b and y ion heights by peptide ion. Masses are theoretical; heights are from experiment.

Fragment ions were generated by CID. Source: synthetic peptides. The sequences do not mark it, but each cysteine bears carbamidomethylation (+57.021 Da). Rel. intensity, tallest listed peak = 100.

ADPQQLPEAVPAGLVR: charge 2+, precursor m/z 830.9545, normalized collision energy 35
274.187|0.5 = y2; 284.124|0.1 = b3; 387.271|0.2 = y3; 412.183|1.0 = b4;
444.293|3.1 = y4; 515.330|0.4 = y5; 540.241|6.0 = b5; 561.338|0.1 = y11++;
612.383|43.1 = y6; 625.367|1.5 = y12++; 653.325|74.4 = b6; 689.396|0.1 = y13++;
711.451|6.8 = y7; 737.922|66.7 = y14++; 750.378|0.5 = b7; 782.488|2.2 = y8;
795.436|0.2 = y15++; 879.421|1.0 = b8; 911.531|0.8 = y9; 950.458|5.6 = b9;
1008.584|100.0 = y10; 1049.526|33.6 = b10; 1121.668|12.3 = y11; 1146.579|0.3 = b11;
1217.616|2.7 = b12; 1249.726|3.7 = y12; 1274.638|0.1 = b13; 1377.785|0.1 = y13;
1387.722|1.6 = b14; 1474.838|0.2 = y14; 1486.790|1.1 = b15

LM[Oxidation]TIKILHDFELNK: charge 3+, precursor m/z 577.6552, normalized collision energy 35
187.624|1.6 = y3++; 252.145|0.6 = y4++; 261.127|10.8 = b2; 261.156|10.8 = y2;
302.180|0.6 = b5++; 362.174|3.5 = b3; 374.240|9.3 = y3; 383.193|1.6 = y6++;
415.264|3.4 = b7++; 475.258|10.2 = b4; 483.794|9.1 = b8++; 503.282|10.1 = y4;
508.264|3.9 = y8++; 541.307|18.2 = b9++; 603.353|1.8 = b5; 614.842|2.6 = b10++;
628.854|12.9 = y10++; 650.351|12.1 = y5; 679.363|14.0 = b11++; 685.396|16.0 = y11++;
716.438|6.8 = b6; 735.905|100.0 = b12++; 735.919|100.0 = y12++; 765.378|35.3 = y6;
792.926|5.9 = b13++; 809.437|7.5 = y13++; 829.522|6.0 = b7; 902.437|9.0 = y7;
966.581|1.3 = b8; 1015.521|4.3 = y8; 1081.607|1.0 = b9; 1128.605|1.8 = y9;
1228.676|0.4 = b10; 1256.700|0.5 = y10; 1357.718|0.2 = b11

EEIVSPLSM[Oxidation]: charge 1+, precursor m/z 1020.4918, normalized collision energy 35
366.169|1.6 = y3; 372.177|0.8 = b3; 463.222|100.0 = y4; 471.245|0.9 = b4;
550.254|68.8 = y5; 558.277|3.9 = b5; 649.323|15.3 = y6; 655.330|3.8 = b6;
762.407|9.8 = y7; 768.414|19.8 = b7; 855.446|37.5 = b8; 891.449|0.8 = y8

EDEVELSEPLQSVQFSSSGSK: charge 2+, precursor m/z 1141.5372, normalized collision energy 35
374.119|0.4 = b3; 378.198|0.9 = y4; 465.230|2.3 = y5; 473.188|1.2 = b4;
507.249|0.2 = y10++; 552.262|4.8 = y6; 602.230|2.6 = b5; 676.346|1.0 = y13++;
699.331|7.1 = y7; 715.314|4.6 = b6; 740.868|0.2 = y14++; 784.384|3.8 = y15++;
802.346|3.5 = b7; 827.389|13.3 = y8; 840.926|1.0 = y16++; 905.447|3.2 = y17++;
926.458|5.2 = y9; 931.389|10.6 = b8; 954.981|2.0 = y18++; 1013.490|20.2 = y10;
1019.502|1.3 = y19++; 1028.442|0.7 = b9; 1077.016|0.3 = y20++; 1141.526|0.1 = b10;
1141.548|0.1 = y11; 1254.632|1.4 = y12; 1269.584|4.9 = b11; 1351.685|100.0 = y13;
1356.617|1.8 = b12; 1455.685|2.1 = b13; 1480.728|20.1 = y14; 1567.760|27.6 = y15;
1583.744|3.1 = b14; 1680.844|10.5 = y16; 1730.812|3.2 = b15; 1809.886|3.6 = y17;
1817.844|1.1 = b16; 1904.876|0.6 = b17; 1908.955|0.1 = y18; 1991.908|0.5 = b18

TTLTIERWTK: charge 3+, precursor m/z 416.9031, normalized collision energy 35
147.113|0.5 = y1; 203.103|14.4 = b2; 248.160|0.2 = y2; 295.674|1.6 = y4++;
316.187|1.5 = b3; 360.195|1.2 = y5++; 408.235|2.7 = b7++; 416.737|0.1 = y6++;
417.234|0.1 = b4; 434.240|0.3 = y3; 467.261|14.0 = y7++; 501.274|0.3 = b8++;
523.803|100.0 = y8++; 530.318|0.6 = b5; 551.798|0.6 = b9++; 574.327|12.1 = y9++;
590.341|0.6 = y4; 659.361|0.1 = b6; 719.383|0.4 = y5; 815.462|0.1 = b7;
832.468|0.1 = y6; 933.515|0.1 = y7; 1001.541|0.1 = b8

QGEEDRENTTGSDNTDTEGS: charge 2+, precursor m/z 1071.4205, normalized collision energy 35
315.130|0.8 = b3; 393.162|9.1 = y4; 444.173|2.8 = b4; 508.189|9.5 = y5;
559.199|8.5 = b5; 609.236|11.2 = y6; 609.255|11.2 = b11++; 710.285|1.8 = b13++;
715.301|7.5 = b6; 723.279|21.5 = y7; 767.306|3.1 = b14++; 792.324|5.0 = y15++;
817.830|4.0 = b15++; 838.306|14.2 = y8; 844.343|17.2 = b7; 849.838|10.3 = y16++;
875.343|27.7 = b16++; 914.359|3.5 = y17++; 925.867|32.9 = b17++; 958.386|25.8 = b8;
978.880|10.0 = y18++; 982.360|100.0 = y10; 990.388|73.1 = b18++; 1007.391|3.6 = y19++;
1059.434|19.8 = b9; 1083.407|26.5 = y11; 1160.481|40.1 = b10; 1184.455|34.1 = y12;
1217.503|12.2 = b11; 1298.498|20.6 = y13; 1304.535|15.3 = b12; 1419.562|28.7 = b13;
1427.541|6.4 = y14; 1533.605|8.4 = b14; 1583.642|24.3 = y15; 1634.652|8.5 = b15;
1698.669|8.6 = y16; 1749.679|14.4 = b16; 1827.711|4.4 = y17; 1850.727|1.9 = b17;
1979.770|0.3 = b18

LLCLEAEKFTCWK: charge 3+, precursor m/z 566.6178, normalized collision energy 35
167.100|0.1 = y2++; 227.175|6.9 = b2; 247.115|0.2 = y3++; 297.639|0.1 = y4++;
333.192|0.5 = y2; 371.173|0.6 = y5++; 387.206|2.9 = b3; 435.221|5.8 = y6++;
479.257|1.1 = b8++; 493.223|1.9 = y3; 499.742|1.3 = y7++; 500.290|1.5 = b4;
535.260|7.9 = y8++; 552.792|2.7 = b9++; 594.270|1.6 = y4; 599.782|2.0 = y9++;
603.315|0.5 = b10++; 629.333|0.7 = b5; 656.324|11.8 = y10++; 700.370|1.6 = b6;
736.339|100.0 = y11++; 741.339|1.6 = y5; 776.370|0.9 = b12++; 792.881|12.3 = y12++;
829.412|0.9 = b7; 869.434|0.5 = y6; 957.507|0.6 = b8; 998.476|0.1 = y7;
1069.514|0.2 = y8; 1198.556|0.1 = y9; 1205.623|0.1 = b10; 1365.654|0.1 = b11

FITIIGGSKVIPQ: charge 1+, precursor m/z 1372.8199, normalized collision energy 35
456.282|0.1 = y4; 475.292|1.6 = b4; 584.377|0.6 = y5; 588.376|2.0 = b5;
645.397|0.9 = b6; 671.409|0.6 = y6; 702.419|1.0 = b7; 728.430|0.4 = y7;
785.452|1.3 = y8; 789.451|3.4 = b8; 898.536|0.8 = y9; 917.545|4.8 = b9;
1011.620|0.3 = y10; 1016.614|31.0 = b10; 1112.667|1.5 = y11; 1129.698|100.0 = b11;
1225.751|0.4 = y12; 1226.751|4.3 = b12

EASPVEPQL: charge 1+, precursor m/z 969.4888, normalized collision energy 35
288.119|0.1 = b3; 357.213|91.4 = y3; 385.172|0.5 = b4; 484.240|2.3 = b5;
486.256|11.9 = y4; 585.324|4.0 = y5; 613.283|81.8 = b6; 682.377|100.0 = y6;
710.336|1.8 = b7; 769.409|45.2 = y7; 838.394|19.8 = b8; 840.446|0.4 = y8

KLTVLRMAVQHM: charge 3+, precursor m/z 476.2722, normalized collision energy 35
144.062|0.1 = y2++; 150.058|1.9 = y1; 172.121|0.1 = b3++; 208.092|0.1 = y3++;
221.655|0.1 = b4++; 242.186|1.8 = b2; 257.626|0.1 = y4++; 278.197|0.2 = b5++;
287.117|6.8 = y2; 343.234|0.5 = b3; 356.247|0.9 = b6++; 415.176|3.1 = y3;
436.715|2.6 = y7++; 442.302|0.8 = b4; 457.286|3.3 = b8++; 493.257|3.8 = y8++;
506.820|3.1 = b9++; 514.244|1.9 = y4; 555.386|0.4 = b5; 570.850|10.2 = b10++;
585.281|2.4 = y5; 593.315|48.2 = y10++; 639.379|24.0 = b11++; 649.857|100.0 = y11++;
711.488|0.1 = b6; 716.322|1.4 = y6; 842.528|0.1 = b7; 872.423|0.2 = y7;
913.565|0.2 = b8; 985.507|0.6 = y8; 1012.634|3.4 = b9; 1084.575|0.1 = y9;
1140.692|0.5 = b10; 1185.623|0.1 = y10

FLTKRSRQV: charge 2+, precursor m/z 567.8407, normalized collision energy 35
246.145|3.1 = y2; 261.160|9.9 = b2; 323.193|0.7 = y5++; 362.207|4.8 = b3;
367.221|0.4 = b6++; 387.241|6.9 = y6++; 402.246|6.7 = y3; 437.764|13.7 = y7++;
445.272|77.8 = b7++; 489.278|34.7 = y4; 490.302|8.4 = b4; 494.307|2.9 = y8++;
509.301|100.0 = b8++; 645.379|3.1 = y5; 646.404|8.7 = b5; 733.436|1.2 = b6;
874.522|2.5 = y7; 889.537|7.7 = b7

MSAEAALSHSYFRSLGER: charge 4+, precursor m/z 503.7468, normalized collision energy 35
175.119|0.8 = y1; 219.080|4.7 = b2; 239.805|0.2 = y6+++; 290.117|0.9 = b3;
304.162|0.3 = y2; 343.182|0.5 = y8+++; 359.204|0.3 = y6++; 361.183|0.2 = y3;
372.193|0.3 = y9+++; 417.879|1.8 = y10+++; 419.159|1.7 = b4; 446.890|2.6 = y11+++;
449.708|2.8 = b9++; 474.267|1.2 = y4; 484.563|7.3 = b13+++; 484.585|7.3 = y12+++;
490.197|5.6 = b5; 493.224|1.2 = b10++; 514.270|0.5 = y8++; 531.943|12.2 = y14+++;
551.268|0.5 = b15+++; 557.786|3.2 = y9++; 561.234|0.8 = b6; 561.299|0.8 = y5;
570.275|0.9 = b16+++; 574.957|15.3 = y15+++; 598.636|54.3 = y16+++; 613.289|1.4 = b17+++;
626.315|1.6 = y10++; 627.646|100.0 = y17+++; 648.290|2.3 = b12++; 669.831|2.1 = y11++;
674.318|0.9 = b7; 717.400|0.2 = y6; 726.340|2.8 = b13++; 726.373|2.8 = y12++;
761.350|1.7 = b8; 797.410|1.0 = y14++; 854.909|0.2 = b16++; 861.932|0.3 = y15++;
864.469|0.1 = y7

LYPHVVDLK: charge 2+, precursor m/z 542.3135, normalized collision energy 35
256.137|0.2 = b4++; 260.197|8.9 = y2; 277.155|8.7 = b2; 287.184|0.1 = y5++;
355.205|0.2 = b6++; 355.713|2.2 = y6++; 374.207|0.5 = b3; 375.224|0.8 = y3;
404.240|100.0 = y7++; 469.261|0.8 = b8++; 474.292|1.6 = y4; 485.771|3.1 = y8++;
511.266|1.6 = b4; 573.361|3.7 = y5; 610.335|1.1 = b5; 709.403|1.2 = b6;
710.420|2.5 = y6; 807.472|45.9 = y7; 824.430|8.8 = b7; 937.514|2.1 = b8;
970.536|0.3 = y8

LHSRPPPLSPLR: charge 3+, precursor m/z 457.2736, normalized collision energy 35
175.119|3.5 = y1; 193.132|0.7 = y3++; 236.648|0.9 = y4++; 247.645|0.9 = b4++;
251.150|30.9 = b2; 288.203|1.0 = y2; 293.190|0.3 = y5++; 296.172|3.0 = b5++;
338.182|1.4 = b3; 341.716|1.0 = y6++; 344.698|7.4 = b6++; 385.256|6.4 = y3;
390.242|2.1 = y7++; 393.224|7.1 = b7++; 438.769|12.1 = y8++; 449.767|6.5 = b8++;
472.288|9.9 = y4; 493.283|4.1 = b9++; 494.283|5.7 = b4; 516.819|5.2 = y9++;
541.809|2.1 = b10++; 560.335|100.0 = y10++; 585.372|3.8 = y5; 591.336|1.0 = b5;
598.351|5.6 = b11++; 628.865|15.3 = y11++; 682.425|6.1 = y6; 688.389|0.2 = b6;
779.477|0.6 = y7; 785.442|0.3 = b7; 876.530|3.8 = y8; 898.526|0.5 = b8;
985.558|0.2 = b9